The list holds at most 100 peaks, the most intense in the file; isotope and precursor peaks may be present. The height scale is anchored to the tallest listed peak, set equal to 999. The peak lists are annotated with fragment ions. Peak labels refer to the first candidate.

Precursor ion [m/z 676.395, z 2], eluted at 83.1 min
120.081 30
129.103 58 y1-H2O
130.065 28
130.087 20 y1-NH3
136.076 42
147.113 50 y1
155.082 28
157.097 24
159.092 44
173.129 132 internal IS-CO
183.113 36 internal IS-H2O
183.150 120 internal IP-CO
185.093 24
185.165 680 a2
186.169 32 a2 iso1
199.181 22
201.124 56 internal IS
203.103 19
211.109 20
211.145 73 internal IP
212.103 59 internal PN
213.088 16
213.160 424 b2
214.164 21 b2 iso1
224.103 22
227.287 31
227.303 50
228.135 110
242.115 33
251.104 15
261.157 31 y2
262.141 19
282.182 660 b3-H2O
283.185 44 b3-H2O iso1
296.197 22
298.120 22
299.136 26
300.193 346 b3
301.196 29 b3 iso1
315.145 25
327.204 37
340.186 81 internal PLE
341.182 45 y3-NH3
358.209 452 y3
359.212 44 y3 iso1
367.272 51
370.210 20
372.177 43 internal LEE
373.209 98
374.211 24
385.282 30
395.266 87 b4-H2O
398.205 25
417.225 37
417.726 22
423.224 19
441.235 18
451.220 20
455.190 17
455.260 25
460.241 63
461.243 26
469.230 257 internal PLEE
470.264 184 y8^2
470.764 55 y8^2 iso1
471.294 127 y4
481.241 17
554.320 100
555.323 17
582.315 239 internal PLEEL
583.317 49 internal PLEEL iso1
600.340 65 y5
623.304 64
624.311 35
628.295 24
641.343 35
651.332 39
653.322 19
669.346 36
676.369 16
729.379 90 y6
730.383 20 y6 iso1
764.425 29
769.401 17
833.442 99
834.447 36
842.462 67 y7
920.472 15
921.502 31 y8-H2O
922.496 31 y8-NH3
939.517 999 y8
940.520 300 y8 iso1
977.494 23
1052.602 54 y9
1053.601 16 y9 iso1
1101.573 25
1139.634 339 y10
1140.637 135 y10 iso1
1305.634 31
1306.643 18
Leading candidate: VISIPLEELPNK
Chance of being right: 0.99
PTMs: none; Elemental formula: C62H106N14O19; Share of listed intensity explained: 78%; Precursor neutral mass: 1350.775 Da

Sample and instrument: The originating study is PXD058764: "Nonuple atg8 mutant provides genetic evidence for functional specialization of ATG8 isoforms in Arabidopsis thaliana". The specimen is from Arabidopsis thaliana. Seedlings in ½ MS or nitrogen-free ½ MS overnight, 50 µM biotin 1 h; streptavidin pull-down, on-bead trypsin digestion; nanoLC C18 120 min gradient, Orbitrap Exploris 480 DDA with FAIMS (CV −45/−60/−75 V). The proteins were cleaved with trypsin. The fragmentation method was HCD, and the measurements were made on Orbitrap Exploris 480.